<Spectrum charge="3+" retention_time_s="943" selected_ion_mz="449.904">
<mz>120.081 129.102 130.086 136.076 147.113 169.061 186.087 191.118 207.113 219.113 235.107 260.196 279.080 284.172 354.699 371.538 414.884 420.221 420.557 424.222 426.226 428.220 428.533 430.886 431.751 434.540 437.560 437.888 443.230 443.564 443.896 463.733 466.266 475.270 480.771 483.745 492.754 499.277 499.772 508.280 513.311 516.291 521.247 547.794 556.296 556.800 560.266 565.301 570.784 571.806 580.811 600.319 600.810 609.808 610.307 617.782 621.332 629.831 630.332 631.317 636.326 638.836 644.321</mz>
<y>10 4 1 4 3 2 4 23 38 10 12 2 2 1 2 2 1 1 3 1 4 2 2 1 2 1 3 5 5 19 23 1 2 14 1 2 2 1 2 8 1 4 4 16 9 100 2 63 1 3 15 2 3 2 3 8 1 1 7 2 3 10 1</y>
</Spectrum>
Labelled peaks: y1 +K 147.113 | y2 +H 284.172 | y4 +TK 513.311 | y9++ 508.280 | y10++ +N 565.301 | y11++ +F 638.836 | y11+++ 426.226 | b2 +AF 219.113 | y1-H2O 129.102 | y1-NH3 130.086 | y9-H2O++ 499.277 | y9-NH3++ 499.772 | y10-H2O++ 556.296 | y11-H2O++ 629.831 | a2 191.118 | imm. F 120.081
Best hit: AFNNSSTLTKHK, probability 99%
Mods: none
Formula: C58H94N18O19
Theoretical neutral mass: 1346.6943 Da
Order not fixed by the main ion series: N4-L8, T9-K10

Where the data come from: Sample details: run type: standard. Method used for fragmentation: HCD. The peptides are synthetic standards.